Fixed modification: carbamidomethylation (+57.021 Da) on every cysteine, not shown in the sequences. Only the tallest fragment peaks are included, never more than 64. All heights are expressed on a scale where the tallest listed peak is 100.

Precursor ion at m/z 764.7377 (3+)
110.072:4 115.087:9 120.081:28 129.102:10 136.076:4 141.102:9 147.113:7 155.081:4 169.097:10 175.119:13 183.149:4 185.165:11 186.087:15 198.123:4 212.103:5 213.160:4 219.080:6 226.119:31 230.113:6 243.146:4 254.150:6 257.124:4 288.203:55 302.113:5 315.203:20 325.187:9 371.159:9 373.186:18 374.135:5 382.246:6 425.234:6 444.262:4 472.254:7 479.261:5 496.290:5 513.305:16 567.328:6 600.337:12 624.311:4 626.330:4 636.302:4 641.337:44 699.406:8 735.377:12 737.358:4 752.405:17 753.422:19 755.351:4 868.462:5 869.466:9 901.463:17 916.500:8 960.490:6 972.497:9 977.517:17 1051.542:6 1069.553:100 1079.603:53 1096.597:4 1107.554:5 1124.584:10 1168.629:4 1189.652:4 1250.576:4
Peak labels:
1069.553	y11
226.119	PQ internal
120.081	F immonium
315.203	y3
373.186	PQF internal
901.463	y9
752.405	b8
977.517	b10
513.305	y5
186.087	b2
735.377	b8-NH3
600.337	y6
129.102	y1-H2O
1124.584	b11
169.097	PA internal
371.159	PASD internal
325.187	VPQ internal
972.497	y10
141.102	PA-CO internal
699.406	y7
472.254	VPQF internal
147.113	y1
1051.542	y11-H2O
382.246	KPGV internal
960.490	b10-NH3
254.150	PGV internal
425.234	b9^2
479.261	PGVPQ internal
1107.554	b11-NH3
257.124	b3
155.081	PG internal
626.330	PGVPQF internal
1096.597	a11
1168.629	y12
198.123	PQ-CO internal
243.146	NK internal
Best hit: ANANKPGVPQFVPASDVSPTPAK (very strong, 99%)
PTMs: none; Precursor error: +0.1 ppm; Cleavages seen: 14 of 22; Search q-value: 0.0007; Organism: Spodoptera frugiperda; Stretches of unproven order: A1-N2, N4-V8, S15-D16, P19-T20, P21-A22

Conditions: The study's record names Spodoptera frugiperda and Trichoplusia ni. Sample details: strain: Sf21; material: cells; extract: tryptic peptides, high pH reversed-phase prefractionated; method: MaxQuant Andromeda peak list, HCD FTMS. Digestion enzyme: trypsin. The software merged each recognised isotope cluster into one peak at charge 1.